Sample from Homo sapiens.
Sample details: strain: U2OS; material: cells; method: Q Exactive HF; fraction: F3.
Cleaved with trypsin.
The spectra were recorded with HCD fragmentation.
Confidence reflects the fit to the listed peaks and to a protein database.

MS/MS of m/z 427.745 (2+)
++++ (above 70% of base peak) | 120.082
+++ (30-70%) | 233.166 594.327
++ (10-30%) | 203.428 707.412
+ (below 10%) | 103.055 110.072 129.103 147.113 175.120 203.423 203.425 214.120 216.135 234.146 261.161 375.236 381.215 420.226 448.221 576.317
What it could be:
#1 FLGGVFSK (0.95)
Explained intensity: 89%; From protein: PR domain zinc finger protein 10 (PRDM10, Q9NQV6); Protein positions: 217-224; Organism: Homo sapiens; Neutral mass: 853.475 Da; Residues whose order the peaks leave open: G3-V5
Annotation:
mz,ion
120.082,immonium F
129.103,y1-18
147.113,y1
214.120,int GGV
216.135,y2-18
233.166,a2
234.146,y2
261.161,b2
381.215,y3
576.317,y6-18
594.327,y6
707.412,y7